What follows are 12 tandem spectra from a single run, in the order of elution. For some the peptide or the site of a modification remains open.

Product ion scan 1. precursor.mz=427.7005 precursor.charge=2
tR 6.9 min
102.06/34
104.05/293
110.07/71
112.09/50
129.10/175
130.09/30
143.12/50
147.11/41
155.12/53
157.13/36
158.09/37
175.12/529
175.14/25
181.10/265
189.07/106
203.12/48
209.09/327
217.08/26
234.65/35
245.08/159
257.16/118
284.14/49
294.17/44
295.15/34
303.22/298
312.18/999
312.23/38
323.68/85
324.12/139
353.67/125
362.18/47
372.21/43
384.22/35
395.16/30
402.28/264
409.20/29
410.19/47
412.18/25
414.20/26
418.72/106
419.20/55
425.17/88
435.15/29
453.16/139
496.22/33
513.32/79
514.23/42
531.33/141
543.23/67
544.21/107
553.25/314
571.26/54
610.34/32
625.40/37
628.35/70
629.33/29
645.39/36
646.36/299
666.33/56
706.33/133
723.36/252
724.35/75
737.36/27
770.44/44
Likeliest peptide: unidentified

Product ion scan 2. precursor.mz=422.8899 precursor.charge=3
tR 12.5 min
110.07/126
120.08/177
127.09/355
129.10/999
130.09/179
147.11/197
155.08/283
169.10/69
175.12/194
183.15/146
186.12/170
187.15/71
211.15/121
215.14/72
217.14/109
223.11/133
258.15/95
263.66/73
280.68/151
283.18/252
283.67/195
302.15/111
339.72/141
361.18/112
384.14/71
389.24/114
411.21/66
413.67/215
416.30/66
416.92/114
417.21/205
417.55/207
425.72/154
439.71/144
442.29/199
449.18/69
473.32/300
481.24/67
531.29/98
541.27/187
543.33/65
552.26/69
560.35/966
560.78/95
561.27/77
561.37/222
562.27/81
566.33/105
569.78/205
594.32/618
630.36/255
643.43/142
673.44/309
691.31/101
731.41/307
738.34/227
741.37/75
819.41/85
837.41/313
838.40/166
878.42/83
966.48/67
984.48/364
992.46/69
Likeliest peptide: KGPFVD[Dehydrated]DHLEK (0.45); alternatively KGPFVDD[Dehydrated]HLEK (0.45)
Annotated peaks for the first candidate:
  147.11 y1
  389.24 y3
  263.66 y4 2+
  738.34 y6
  837.41 y7
  984.48 y8
  541.27 y9 2+
  361.18 y9 3+
  569.78 y10 2+
  186.12 b2
  283.18 b3
  741.37 b7
  878.42 b8
  439.71 b8 2+
  560.78 b10 2+
  129.10 y1-H2O
  130.09 y1-NH3
  258.15 y2-H2O
  819.41 y7-H2O
  966.48 y8-H2O
  561.27 y10-NH3 2+
  169.10 b2-NH3
  552.26 b10-NH3 2+
  417.21 precursor-NH3 3+
  302.15 int GPF
  449.18 int VD[Dehydrated]DH
  110.07 imm. H
  120.08 imm. F
  417.55 precursor-NH3 3+ M+1

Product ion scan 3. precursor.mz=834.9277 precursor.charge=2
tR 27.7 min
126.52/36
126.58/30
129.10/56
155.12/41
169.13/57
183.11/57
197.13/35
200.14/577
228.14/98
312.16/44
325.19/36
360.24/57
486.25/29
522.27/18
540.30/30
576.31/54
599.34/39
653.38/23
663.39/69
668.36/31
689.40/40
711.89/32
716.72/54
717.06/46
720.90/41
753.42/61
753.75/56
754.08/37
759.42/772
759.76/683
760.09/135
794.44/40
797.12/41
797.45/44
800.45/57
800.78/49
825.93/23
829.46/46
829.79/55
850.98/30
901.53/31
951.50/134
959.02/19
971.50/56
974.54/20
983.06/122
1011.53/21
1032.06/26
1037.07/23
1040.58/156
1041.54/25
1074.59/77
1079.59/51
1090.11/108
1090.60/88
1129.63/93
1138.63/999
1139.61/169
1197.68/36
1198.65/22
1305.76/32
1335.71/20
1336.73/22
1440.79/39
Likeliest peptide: ASSSPLNFKVDEAFR with an M+1 precursor (0.30)
Annotated peaks:
  522.27 y4
  1011.53 y8
  1335.71 y11
  668.36 y11 2+
  711.89 y12 2+
  825.93 precursor-NH3 2+

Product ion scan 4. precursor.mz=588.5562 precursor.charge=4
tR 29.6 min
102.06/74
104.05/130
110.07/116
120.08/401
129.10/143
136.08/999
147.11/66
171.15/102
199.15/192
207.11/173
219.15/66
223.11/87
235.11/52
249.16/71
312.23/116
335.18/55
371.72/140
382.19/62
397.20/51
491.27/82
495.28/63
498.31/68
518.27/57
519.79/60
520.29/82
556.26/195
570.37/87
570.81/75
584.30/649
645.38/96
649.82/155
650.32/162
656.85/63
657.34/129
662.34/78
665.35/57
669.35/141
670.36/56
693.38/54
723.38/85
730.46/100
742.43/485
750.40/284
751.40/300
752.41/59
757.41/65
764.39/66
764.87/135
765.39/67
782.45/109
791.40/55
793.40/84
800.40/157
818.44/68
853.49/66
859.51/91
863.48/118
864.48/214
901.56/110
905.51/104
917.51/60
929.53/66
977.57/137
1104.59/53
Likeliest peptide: FRDHIIAQGEMFYPFHLTK with an M+1 precursor (0.99)
Annotated peaks:
  147.11 y1
  498.31 y4
  645.38 y5
  742.43 y6
  371.72 y6 2+
  905.51 y7
  556.26 b4
  669.35 b5
  335.18 b5 2+
  782.45 b6
  853.49 b7
  491.27 b8 2+
  519.79 b9 2+
  584.30 b10 2+
  649.82 b11 2+
  129.10 y1-H2O
  518.27 y8-NH3 2+
  765.39 b6-NH3
  382.19 int PFH
  495.28 int PFHL
  102.06 imm. E
  104.05 imm. M
  110.07 imm. H
  120.08 imm. F
  136.08 imm. Y
  520.29 b9 2+ M+1
  650.32 b11 2+ M+1

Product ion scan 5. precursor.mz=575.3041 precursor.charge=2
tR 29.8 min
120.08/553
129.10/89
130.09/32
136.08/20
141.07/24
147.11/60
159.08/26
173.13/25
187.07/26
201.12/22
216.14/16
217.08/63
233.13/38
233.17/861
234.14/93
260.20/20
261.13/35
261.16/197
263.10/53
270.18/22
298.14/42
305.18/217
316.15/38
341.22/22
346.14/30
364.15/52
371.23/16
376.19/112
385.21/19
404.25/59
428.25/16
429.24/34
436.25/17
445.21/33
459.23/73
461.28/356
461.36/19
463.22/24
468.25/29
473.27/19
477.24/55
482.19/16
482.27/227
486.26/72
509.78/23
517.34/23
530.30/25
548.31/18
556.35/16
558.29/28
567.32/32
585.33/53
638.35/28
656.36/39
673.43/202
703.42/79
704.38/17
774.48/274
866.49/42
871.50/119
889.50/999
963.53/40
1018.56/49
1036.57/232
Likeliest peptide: ADPYWKELK (0.90)
Annotated peaks:
  147.11 y1
  260.20 y2
  517.34 y4
  703.42 y5
  866.49 y6
  963.53 y7
  482.27 y7 2+
  187.07 b2
  129.10 y1-H2O
  130.09 y1-NH3
  371.23 y3-H2O
  473.27 y7-H2O 2+
  159.08 a2
  136.08 imm. Y

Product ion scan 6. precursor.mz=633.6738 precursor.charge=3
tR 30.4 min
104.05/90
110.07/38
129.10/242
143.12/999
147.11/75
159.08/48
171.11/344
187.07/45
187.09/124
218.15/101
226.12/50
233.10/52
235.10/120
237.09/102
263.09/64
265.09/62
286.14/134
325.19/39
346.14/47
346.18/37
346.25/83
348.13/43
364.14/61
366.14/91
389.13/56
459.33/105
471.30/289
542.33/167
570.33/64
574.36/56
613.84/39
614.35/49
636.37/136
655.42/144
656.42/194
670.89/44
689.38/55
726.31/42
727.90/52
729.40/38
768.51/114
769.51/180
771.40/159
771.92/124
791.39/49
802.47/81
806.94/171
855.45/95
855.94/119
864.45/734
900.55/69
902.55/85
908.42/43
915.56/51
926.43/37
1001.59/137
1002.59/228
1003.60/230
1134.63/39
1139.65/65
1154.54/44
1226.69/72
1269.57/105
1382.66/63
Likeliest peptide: AVDASDLSHSILDDIKAK with an M+1 precursor (0.99)
Annotated peaks:
  147.11 y1
  218.15 y2
  346.25 y3
  459.33 y4
  574.36 y5
  689.38 y6
  802.47 y7
  915.56 y8
  1002.59 y9
  1139.65 y10
  570.33 y10 2+
  1226.69 y11
  613.84 y11 2+
  727.90 y13 2+
  806.94 y15 2+
  864.45 y16 2+
  171.11 b2
  286.14 b3
  129.10 y1-H2O
  855.45 y16-H2O 2+
  855.94 y16-NH3 2+
  143.12 a2
  159.08 int AS
  187.07 int DA
  389.13 int DASD
  110.07 imm. H
  614.35 y11 2+ M+1
  1003.60 y9 M+1

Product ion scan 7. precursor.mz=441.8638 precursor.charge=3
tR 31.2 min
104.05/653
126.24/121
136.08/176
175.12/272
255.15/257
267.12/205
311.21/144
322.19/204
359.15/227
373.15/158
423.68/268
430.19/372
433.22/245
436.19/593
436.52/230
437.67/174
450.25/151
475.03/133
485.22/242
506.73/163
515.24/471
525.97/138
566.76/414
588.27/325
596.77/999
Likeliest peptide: MYGILEEQFR and a calcium ion in place of two protons (+37.947 Da), position not fixed by the fragments (0.90)
Annotated peaks:
  175.12 y1
  322.19 y2
  450.25 y3
  430.19 y6 2+
  515.24 y8 2+
  596.77 y9 2+
  433.22 y3-NH3
  506.73 y8-NH3 2+
  588.27 y9-NH3 2+
  267.12 a2
  436.19 precursor-NH3 3+
  104.05 imm. M
  136.08 imm. Y

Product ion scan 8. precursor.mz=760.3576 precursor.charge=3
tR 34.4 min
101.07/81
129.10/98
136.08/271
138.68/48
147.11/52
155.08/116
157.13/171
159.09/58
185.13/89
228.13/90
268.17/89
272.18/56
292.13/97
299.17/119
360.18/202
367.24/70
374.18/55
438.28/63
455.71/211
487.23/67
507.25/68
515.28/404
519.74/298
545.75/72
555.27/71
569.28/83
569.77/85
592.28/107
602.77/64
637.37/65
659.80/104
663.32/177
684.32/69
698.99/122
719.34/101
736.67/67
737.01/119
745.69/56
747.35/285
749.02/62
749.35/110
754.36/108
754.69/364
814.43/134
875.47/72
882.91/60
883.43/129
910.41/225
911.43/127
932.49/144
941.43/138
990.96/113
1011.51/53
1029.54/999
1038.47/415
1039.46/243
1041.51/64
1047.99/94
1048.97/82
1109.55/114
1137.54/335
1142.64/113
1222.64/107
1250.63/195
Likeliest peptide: ALNVNNTVPENNFGLEGWPR plus a calcium ion in place of two protons (+37.947 Da), site not determined (0.40)
Annotated peaks:
  272.18 y2
  515.28 y4
  814.43 y7
  941.43 y16 2+
  990.96 y17 2+
  1047.99 y18 2+
  698.99 y18 3+
  185.13 b2
  299.17 b3
  1039.46 y18-NH3 2+
  157.13 a2
  754.36 precursor-H2O 3+
  754.69 precursor-NH3 3+
  159.09 imm. W

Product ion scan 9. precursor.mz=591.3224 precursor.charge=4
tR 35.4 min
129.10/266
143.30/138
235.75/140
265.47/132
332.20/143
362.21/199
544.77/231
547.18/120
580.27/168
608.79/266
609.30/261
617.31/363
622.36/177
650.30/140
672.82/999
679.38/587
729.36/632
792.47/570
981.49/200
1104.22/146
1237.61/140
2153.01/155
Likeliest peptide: KQADGAPHT[Dehydrated]AEAGQLILGFLGASK (0.20); alternatively KQAD[Dehydrated]GAPHTAEAGQLILGFLGASK (0.15); alternatively KQADGAPHTAE[Dehydrated]AGQLILGFLGASK (0.05)
Annotated peaks for the first candidate:
  362.21 y4
  622.36 y6
  679.38 y7
  792.47 y8
  544.77 b11 2+
  580.27 b12 2+
  608.79 b13 2+
  672.82 b14 2+
  729.36 b15 2+
  129.10 y1-H2O

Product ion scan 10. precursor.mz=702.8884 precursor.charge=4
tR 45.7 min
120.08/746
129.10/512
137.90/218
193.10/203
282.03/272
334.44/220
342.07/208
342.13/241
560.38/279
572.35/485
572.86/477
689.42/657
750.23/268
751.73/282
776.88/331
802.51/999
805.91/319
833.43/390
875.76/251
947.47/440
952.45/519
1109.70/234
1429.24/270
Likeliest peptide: GYIDKGELVPDEITIPMILETLKAK + a sodium ion in place of a proton (+21.982 Da) (site open) (0.40)
Annotated peaks:
  560.38 y5
  689.42 y6
  802.51 y7
  572.35 y10 2+
  776.88 b14 2+
  833.43 b15 2+
  947.47 b17 2+
  129.10 y1-H2O
  193.10 a2

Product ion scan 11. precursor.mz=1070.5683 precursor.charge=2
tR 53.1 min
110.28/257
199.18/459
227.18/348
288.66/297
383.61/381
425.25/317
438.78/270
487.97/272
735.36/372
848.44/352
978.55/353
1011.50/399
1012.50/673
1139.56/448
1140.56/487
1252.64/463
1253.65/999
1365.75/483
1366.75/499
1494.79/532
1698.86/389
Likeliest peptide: LLDTGFQLLQYLEEDSKK (0.90)
Annotated peaks:
  735.36 y6
  848.44 y7
  1011.50 y8
  1139.56 y9
  1252.64 y10
  1365.75 y11
  227.18 b2
  425.25 b4-H2O
  199.18 a2
  1140.56 y9 M+1
  1366.75 y11 M+1

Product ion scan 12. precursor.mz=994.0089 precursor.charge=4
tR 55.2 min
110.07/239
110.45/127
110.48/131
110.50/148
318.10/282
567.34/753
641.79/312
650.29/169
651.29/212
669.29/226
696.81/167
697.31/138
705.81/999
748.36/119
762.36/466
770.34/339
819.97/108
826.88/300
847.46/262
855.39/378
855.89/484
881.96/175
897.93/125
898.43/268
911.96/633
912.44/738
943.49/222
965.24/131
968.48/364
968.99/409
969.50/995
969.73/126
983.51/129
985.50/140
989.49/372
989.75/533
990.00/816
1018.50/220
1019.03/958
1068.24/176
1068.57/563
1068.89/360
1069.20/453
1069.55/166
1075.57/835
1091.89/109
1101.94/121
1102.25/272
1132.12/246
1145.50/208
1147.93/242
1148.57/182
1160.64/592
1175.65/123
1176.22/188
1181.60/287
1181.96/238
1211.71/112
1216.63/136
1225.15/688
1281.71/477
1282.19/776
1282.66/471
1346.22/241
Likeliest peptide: DSDLTHTPMFHQIEGLLVDEGVSMADLRGTLTAFVR with an M+1 precursor (0.90)
Annotated peaks:
  567.34 y10 2+
  847.46 y16 2+
  969.50 y18 2+
  1019.03 y19 2+
  1075.57 y20 2+
  1132.12 y21 2+
  1160.64 y22 2+
  1225.15 y23 2+
  1281.71 y24 2+
  1068.24 y29 3+
  318.10 b3
  669.29 b6
  770.34 b7
  1145.50 b10
  641.79 b11 2+
  705.81 b12 2+
  762.36 b13 2+
  826.88 b14 2+
  855.39 b15 2+
  968.48 b17 2+
  1216.63 y23-NH3 2+
  651.29 b6-H2O
  696.81 b12-H2O 2+
  697.31 b12-NH3 2+
  989.49 precursor-NH3 4+
  110.07 imm. H
  855.89 b15 2+ M+1
  989.75 precursor-NH3 4+ M+1
  990.00 precursor-NH3 4+ M+2
  1068.57 y29 3+ M+1

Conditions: Experimental condition: material: cells; genotype: wild type; treatment: electron donor: ethanol; dose: 20 mM; medium: sulfate basal medium with cobalt and vitamin B12; time: mid-exponential phase. Digested with trypsin. MS instrument: Orbitrap Exploris 480 | fragmentation: HCD.